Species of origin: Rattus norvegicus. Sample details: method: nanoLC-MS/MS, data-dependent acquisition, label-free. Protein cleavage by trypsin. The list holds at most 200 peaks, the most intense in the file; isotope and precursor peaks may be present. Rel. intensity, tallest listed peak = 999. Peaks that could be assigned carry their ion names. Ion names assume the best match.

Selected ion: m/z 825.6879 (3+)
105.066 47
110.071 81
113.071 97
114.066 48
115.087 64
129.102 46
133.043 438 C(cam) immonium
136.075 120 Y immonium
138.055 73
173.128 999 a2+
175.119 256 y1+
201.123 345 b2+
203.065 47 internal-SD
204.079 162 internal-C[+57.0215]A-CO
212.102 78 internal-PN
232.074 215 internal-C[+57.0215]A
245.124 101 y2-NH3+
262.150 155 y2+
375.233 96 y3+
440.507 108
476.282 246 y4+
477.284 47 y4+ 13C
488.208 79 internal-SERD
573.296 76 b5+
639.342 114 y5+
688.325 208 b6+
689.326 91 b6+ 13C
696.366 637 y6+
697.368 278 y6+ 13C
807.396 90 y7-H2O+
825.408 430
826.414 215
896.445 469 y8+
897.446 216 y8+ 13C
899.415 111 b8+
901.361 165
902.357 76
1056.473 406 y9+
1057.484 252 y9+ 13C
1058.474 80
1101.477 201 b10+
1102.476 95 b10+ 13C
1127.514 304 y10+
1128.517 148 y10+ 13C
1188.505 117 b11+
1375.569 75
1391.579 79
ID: SLSERDPNSDSC[+57.0215]AC[+57.0215]AEGYTLSR [very strong]
Formula: C97H155N31O41S2; Monoisotopic mass: 2474.0438 Da; Precursor error: -0.8 ppm; Explained intensity: 81%; Backbone bonds with an ion: 15 of 21; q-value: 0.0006; Organism: Rattus norvegicus; Termini: one end was not made by the enzyme